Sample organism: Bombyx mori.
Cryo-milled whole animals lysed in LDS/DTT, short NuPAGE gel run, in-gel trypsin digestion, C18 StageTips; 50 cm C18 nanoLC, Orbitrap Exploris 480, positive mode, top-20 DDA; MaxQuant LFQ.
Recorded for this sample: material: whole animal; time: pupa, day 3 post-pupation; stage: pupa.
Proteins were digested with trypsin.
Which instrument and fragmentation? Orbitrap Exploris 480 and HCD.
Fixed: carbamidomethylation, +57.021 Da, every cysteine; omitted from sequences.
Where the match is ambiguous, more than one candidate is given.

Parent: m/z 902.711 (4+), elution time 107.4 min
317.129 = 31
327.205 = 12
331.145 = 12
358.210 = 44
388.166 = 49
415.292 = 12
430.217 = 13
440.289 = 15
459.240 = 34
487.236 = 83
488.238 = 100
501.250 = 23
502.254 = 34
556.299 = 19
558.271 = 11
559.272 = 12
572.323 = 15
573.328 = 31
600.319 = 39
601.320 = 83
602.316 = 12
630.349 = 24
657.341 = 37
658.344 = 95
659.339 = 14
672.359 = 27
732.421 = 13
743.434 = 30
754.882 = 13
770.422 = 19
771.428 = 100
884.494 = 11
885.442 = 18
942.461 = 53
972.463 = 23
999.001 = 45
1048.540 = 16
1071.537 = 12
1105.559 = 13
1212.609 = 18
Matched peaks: 358.210 is y4+, 972.463 is y9+, 1071.537 is y10+, 885.442 is b16++, 942.461 is b17++, 999.001 is b18++, 1048.540 is b19++, 1105.559 is b20++, 1212.609 is b22++
Assignment: TLGCRPIASLDHFTAENLVNVDLVEEINEPGGK
P(correct): 90%
Calculated mass: 3606.7988 Da | Matched intensity: 19% | Organism: Bombyx mori | Order not shown by the fragments: T1-E16, V21-D22, E25-E29, P30-K33